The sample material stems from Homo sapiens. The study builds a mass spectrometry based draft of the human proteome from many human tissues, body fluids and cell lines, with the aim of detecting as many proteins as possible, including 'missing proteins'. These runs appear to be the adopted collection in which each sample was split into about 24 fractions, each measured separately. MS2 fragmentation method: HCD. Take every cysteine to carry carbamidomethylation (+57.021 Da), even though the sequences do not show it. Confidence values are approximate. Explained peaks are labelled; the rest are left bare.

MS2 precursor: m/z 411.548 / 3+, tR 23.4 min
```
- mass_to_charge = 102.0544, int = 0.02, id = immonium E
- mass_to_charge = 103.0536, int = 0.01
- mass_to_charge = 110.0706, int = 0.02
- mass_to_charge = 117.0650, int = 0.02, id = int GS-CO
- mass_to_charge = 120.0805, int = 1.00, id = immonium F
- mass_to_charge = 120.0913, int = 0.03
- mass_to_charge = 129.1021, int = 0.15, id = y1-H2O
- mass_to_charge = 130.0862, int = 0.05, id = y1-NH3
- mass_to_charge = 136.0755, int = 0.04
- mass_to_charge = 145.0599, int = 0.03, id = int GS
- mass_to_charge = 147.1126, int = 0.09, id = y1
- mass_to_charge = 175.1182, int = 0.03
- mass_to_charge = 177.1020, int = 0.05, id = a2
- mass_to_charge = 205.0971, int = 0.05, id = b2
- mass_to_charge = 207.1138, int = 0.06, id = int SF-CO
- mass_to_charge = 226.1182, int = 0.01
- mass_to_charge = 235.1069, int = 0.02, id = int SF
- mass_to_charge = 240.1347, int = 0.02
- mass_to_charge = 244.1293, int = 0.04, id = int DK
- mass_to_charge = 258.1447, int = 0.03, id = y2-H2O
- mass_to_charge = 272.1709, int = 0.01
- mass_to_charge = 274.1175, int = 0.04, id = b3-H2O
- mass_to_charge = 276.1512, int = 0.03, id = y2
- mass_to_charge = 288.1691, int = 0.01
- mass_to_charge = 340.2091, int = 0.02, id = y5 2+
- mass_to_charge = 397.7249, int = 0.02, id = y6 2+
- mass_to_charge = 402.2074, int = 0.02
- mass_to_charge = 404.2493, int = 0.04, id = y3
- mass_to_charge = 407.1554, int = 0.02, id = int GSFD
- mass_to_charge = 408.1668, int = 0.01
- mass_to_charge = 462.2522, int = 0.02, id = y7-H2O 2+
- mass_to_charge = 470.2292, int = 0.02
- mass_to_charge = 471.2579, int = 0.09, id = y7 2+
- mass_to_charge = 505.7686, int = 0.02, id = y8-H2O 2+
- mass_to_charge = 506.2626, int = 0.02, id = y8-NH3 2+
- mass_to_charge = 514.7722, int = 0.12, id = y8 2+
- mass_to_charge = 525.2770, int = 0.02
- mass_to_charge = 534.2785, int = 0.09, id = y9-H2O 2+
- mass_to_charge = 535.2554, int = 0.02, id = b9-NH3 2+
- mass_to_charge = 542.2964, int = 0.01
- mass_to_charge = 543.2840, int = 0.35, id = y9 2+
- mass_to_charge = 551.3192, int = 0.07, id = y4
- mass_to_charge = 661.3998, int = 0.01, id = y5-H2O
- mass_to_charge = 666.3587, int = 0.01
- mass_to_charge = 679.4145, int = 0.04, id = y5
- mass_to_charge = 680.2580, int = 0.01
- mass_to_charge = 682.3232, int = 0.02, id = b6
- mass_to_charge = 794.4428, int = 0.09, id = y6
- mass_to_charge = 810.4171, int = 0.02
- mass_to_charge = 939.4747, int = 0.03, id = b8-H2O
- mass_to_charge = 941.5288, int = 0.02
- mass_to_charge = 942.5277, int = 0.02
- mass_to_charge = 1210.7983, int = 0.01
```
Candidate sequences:
* FGSFDKFKEK (prob. 99%)
Share of listed intensity explained: 88%
From protein: Superoxide dismutase [Mn], mitochondrial (SOD2, P04179)
Organism: Homo sapiens
Observed mass: 1231.622 Da
Order taken from the database: none